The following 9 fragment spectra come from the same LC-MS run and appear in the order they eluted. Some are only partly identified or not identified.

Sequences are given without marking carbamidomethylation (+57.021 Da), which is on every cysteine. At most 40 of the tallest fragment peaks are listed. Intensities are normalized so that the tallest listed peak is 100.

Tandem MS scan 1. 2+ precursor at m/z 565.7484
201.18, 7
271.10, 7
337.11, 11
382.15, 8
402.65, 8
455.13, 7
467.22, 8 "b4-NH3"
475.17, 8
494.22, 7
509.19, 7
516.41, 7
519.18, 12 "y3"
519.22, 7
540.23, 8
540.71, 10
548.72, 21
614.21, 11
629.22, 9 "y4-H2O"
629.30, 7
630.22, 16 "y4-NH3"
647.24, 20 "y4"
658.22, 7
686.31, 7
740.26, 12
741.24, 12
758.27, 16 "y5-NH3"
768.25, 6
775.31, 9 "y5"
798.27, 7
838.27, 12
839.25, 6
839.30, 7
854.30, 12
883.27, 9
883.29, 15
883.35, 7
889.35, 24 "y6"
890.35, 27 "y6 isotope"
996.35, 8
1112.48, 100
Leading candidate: QLNQQY[+79.9663]EK
Reliability: near certain
Also possible: -
Monoisotopic mass: 1129.4805 Da
Precursor mass error: +1.5 ppm
Observed mass: 1129.482 Da
Residues the ladder does not order: Q1-L2, Y6-K8

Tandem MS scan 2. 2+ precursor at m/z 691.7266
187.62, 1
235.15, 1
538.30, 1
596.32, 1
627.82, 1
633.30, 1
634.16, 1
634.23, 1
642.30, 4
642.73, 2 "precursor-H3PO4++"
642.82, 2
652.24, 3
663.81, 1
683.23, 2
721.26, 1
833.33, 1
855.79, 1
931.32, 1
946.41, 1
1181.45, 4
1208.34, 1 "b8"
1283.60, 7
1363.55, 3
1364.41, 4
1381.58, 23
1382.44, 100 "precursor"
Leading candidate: DYY[+79.9663]DRGY[+79.9663]DR
Reliability: long shot
Also possible: DY[+79.9663]YDRGY[+79.9663]DR (long shot); DY[+79.9663]Y[+79.9663]DRGYDR (long shot)
The doubt is over which residue is modified.
Observed mass: 1381.439 Da

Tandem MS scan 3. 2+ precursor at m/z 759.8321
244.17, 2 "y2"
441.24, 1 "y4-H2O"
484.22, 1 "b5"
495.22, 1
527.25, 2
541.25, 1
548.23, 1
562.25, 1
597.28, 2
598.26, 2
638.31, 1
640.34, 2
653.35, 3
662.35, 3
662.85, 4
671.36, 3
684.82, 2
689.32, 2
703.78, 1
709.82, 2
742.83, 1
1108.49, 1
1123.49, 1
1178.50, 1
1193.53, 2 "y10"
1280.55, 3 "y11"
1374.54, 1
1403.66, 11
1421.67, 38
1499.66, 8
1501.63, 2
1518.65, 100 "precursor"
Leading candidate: THSASFY[+79.9663]SVSQPK
Reliability: long shot
Also possible: THSASFYSVS[+79.9663]QPK (long shot); THSASFYS[+79.9663]VSQPK (long shot)
The doubt is over which residue is modified.
Observed mass: 1517.650 Da

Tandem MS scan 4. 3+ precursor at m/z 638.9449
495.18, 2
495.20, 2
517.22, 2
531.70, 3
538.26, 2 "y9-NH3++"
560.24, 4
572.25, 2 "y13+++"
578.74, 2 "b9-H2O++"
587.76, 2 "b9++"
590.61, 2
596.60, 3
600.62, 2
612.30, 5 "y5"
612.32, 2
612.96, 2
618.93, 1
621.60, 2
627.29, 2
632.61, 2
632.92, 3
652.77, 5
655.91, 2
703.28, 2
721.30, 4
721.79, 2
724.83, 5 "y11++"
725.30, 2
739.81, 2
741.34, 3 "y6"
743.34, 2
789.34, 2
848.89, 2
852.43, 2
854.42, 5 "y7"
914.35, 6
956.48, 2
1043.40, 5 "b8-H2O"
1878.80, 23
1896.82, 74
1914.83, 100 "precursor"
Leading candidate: EAEHLY[+79.9663]HTLESSYQK
Reliability: very likely
Also possible: -
Monoisotopic mass: 1913.8197 Da
Precursor mass error: -3.5 ppm
Observed mass: 1913.813 Da
Residues the ladder does not order: E1-A2, E3-H4, L5-T8, S11-K15

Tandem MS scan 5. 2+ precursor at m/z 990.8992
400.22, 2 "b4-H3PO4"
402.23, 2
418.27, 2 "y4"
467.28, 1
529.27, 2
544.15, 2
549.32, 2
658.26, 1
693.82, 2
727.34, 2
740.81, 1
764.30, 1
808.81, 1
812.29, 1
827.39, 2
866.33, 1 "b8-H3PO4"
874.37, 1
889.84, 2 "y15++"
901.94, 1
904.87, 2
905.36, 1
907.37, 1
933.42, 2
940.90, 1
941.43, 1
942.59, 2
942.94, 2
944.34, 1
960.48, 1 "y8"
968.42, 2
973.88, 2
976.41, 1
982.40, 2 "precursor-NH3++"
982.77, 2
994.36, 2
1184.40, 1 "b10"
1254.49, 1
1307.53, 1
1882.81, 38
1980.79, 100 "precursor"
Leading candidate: TTKS[+79.9663]PSDS[+79.9663]GYSYETIGK
Reliability: toss-up
Also possible: TTKS[+79.9663]PS[+79.9663]DSGYSYETIGK (long shot)
The doubt is over which residue is modified.
Observed mass: 1979.784 Da

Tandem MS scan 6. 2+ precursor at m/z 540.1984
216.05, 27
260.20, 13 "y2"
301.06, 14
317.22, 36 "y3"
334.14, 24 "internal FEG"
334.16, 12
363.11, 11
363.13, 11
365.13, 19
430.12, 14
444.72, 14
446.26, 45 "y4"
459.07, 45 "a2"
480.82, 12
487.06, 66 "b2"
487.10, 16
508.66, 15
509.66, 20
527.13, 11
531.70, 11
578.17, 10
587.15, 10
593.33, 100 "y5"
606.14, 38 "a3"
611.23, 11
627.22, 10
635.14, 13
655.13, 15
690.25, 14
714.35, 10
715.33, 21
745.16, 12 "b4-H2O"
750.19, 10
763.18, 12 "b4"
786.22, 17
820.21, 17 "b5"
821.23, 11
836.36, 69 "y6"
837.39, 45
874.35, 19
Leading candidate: Y[+79.9663]Y[+79.9663]FEGIK
Reliability: near certain
Also possible: -
Monoisotopic mass: 1078.3814 Da
Precursor mass error: +0.8 ppm
Observed mass: 1078.382 Da
Residues the ladder does not order: I6-K7

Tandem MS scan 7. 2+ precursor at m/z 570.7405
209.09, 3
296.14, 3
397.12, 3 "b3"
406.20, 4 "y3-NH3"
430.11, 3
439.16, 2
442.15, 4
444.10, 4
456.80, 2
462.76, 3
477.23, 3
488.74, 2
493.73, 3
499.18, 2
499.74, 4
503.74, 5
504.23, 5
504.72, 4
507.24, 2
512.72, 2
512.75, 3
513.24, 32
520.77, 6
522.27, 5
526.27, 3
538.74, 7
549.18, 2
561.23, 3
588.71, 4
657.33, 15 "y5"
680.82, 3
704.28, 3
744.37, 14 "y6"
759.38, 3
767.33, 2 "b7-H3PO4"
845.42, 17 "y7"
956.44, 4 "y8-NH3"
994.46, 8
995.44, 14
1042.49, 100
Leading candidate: S[+79.9663]QTSSFFTR
Reliability: near certain
Also possible: -
Monoisotopic mass: 1139.4649 Da
Precursor mass error: +1.4 ppm
Observed mass: 1139.466 Da
Residues the ladder does not order: S1-Q2, S5-R9

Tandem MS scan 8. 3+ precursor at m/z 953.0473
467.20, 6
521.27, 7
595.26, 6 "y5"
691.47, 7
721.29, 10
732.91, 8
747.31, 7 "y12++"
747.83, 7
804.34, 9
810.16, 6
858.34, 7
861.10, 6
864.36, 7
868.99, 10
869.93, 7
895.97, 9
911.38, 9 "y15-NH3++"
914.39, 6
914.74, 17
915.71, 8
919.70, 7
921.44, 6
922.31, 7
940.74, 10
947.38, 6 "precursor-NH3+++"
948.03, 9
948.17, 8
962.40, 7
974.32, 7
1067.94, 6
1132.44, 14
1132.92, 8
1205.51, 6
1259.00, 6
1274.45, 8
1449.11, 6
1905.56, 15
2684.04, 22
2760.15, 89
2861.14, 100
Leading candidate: T[+79.9663]AHNSEADLEESFNEHELEPSS[+79.9663]PK
Reliability: long shot
Also possible: TAHNS[+79.9663]EADLEESFNEHELEPSS[+79.9663]PK (long shot); TAHNSEADLEES[+79.9663]FNEHELEPSS[+79.9663]PK (long shot); T[+79.9663]AHNSEADLEESFNEHELEPS[+79.9663]SPK (long shot)
The doubt is over which residue is modified.
Observed mass: 2856.120 Da

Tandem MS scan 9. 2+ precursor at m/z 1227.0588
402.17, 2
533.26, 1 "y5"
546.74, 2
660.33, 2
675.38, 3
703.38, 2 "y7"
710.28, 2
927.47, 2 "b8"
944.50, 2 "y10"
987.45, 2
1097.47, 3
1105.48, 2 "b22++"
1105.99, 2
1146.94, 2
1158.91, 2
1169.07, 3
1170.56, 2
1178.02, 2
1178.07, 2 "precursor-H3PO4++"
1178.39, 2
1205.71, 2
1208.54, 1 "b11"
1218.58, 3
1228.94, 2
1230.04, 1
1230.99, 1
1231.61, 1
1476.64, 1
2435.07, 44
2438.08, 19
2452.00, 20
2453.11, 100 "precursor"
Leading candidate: QKEDVEVVGGS[+79.9663]DGEGAIGLSSDPK
Reliability: very likely
Also possible: -
Monoisotopic mass: 2452.1007 Da
Precursor mass error: +1.0 ppm
Observed mass: 2452.103 Da
Residues the ladder does not order: Q1-V8, G9-S11, D12-E14, G15-I17, G18-L19, S20-D22, P23-K24

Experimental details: Taxon: Homo sapiens. Sample details: strain: HEK293T; material: cell lysate; extract: TiO2 phosphopeptide enrichment. Digestion: trypsin.